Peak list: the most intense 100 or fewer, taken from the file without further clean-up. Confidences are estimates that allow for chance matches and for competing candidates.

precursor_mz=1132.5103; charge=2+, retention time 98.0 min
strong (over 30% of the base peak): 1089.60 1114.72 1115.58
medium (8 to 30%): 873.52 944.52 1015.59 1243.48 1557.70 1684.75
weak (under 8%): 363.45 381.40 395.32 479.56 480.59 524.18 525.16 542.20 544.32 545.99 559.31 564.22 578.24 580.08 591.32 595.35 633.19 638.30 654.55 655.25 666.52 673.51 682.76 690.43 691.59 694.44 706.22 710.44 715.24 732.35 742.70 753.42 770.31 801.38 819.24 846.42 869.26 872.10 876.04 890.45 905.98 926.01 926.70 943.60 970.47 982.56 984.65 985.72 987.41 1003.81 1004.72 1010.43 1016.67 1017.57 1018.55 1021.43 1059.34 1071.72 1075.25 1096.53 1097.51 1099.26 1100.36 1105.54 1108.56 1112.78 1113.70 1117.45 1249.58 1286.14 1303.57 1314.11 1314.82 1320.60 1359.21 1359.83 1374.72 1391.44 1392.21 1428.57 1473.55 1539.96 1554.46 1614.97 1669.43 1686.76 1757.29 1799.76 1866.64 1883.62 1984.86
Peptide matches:
  FMNNAEENAIDAAYDDVLDK(+6), 0.99
Matched intensity: 25%
Protein's organism: Saccharomyces cerevisiae
Residues the ladder does not order: F1-A5, I10-D11, L18-K20
Ion assignments:
480.59 y_4
578.24 b_5
595.35 y_5
690.43 b_6-NH3
691.59 b_6-NH3 M+1
710.44 y_6
873.52 y_7
944.52 y_8
1015.59 y_9
1016.67 y_9 M+1
1021.43 b_9
1117.45 b_10-NH3
1243.48 y_11
1249.58 b_11
1303.57 b_12-NH3
1314.82 y_12
1320.60 b_12
1374.72 b_13-NH3
1391.44 b_13
1428.57 y_13
1539.96 y_14-H2O
1557.70 y_14
1686.76 y_15
1883.62 b_17

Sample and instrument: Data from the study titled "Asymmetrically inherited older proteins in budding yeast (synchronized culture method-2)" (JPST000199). The biological material was derived from Saccharomyces cerevisiae. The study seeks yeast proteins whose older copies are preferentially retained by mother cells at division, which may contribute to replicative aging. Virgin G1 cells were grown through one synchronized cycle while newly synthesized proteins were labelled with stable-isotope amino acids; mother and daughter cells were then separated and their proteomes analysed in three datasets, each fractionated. Sample conditions: run type: fraction series; material: daughter cells; time: one synchronized cell cycle from virgin G1 cells; fraction: 1. The sample was digested using trypsin. The measurements were made on LTQ Orbitrap. Low-resolution MS/MS; allow 0.5 m/z on fragment masses.